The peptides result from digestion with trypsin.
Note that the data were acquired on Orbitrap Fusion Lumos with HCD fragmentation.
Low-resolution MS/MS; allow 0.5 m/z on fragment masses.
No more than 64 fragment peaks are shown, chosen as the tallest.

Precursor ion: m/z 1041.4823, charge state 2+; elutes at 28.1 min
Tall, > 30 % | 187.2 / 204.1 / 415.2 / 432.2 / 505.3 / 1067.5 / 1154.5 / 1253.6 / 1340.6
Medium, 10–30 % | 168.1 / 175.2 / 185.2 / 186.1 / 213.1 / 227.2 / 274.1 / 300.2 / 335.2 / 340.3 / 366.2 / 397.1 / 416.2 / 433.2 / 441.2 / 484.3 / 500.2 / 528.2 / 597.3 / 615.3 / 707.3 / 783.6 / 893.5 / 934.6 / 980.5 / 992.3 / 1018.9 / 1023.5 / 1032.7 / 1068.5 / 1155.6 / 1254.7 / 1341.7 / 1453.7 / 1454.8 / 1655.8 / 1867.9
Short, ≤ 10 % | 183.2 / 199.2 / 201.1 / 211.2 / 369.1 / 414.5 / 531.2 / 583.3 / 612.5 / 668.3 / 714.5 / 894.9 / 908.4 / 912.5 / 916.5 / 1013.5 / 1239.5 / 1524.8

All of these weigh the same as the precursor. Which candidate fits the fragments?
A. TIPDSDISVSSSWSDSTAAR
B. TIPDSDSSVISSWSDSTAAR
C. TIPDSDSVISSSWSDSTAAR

Option A.

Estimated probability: 99%
Labelled peaks: {"y1": 175.2, "y5": 505.3, "y7": 707.3, "y8": 893.5, "y9": 980.5, "y10": 1067.5, "y11": 1154.5, "y12": 1253.6, "y13": 1340.6, "y14": 1453.7, "y16": 1655.8, "y18": 1867.9, "y18++": 934.6, "y3-NH3": 300.2, "a2": 187.2, "a7": 714.5, "prec-H2O++": 1032.7, "y10 isotope": 1068.5, "y11 isotope": 1155.6, "y12 isotope": 1254.7, "y13 isotope": 1341.7, "y14 isotope": 1454.8}